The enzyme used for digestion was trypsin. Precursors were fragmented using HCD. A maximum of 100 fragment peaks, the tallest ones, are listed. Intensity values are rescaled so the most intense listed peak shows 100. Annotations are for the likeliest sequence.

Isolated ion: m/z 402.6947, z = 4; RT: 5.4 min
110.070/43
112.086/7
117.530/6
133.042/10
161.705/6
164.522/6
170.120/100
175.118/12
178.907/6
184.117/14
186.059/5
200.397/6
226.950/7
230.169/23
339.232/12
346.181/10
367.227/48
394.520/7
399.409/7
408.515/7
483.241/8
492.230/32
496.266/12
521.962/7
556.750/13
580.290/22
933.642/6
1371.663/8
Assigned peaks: [(175.118, "y1 +R"), (346.181, "y3 +NG"), (483.241, "y4 +H"), (580.290, "y5 +P"), (492.230, "y8²⁺ +C[+57.0215]SR"), (556.750, "y9²⁺ +E"), (367.227, "b1 +[+229.1629]-H"), (184.117, "b1²⁺"), (496.266, "b2 +E"), (339.232, "a1"), (110.070, "Imm-H"), (112.086, "Imm-R-NH3"), (133.042, "Imm-C(cam)"), (230.169, "tag ion")]
Matches:
1. [+229.1629]-HEEC[+57.0215]SRPHNGR - 0.99
Mods: a TMT 6/10/11-plex tag on the N-terminus and carbamidomethylation on C4
Molecular formula: C61[13C]4H103N24[15N]O21S
Share of listed intensity explained: 59%
Observed mass: 1606.750 Da
Residues whose order the peaks leave open: C4-R6, N9-G10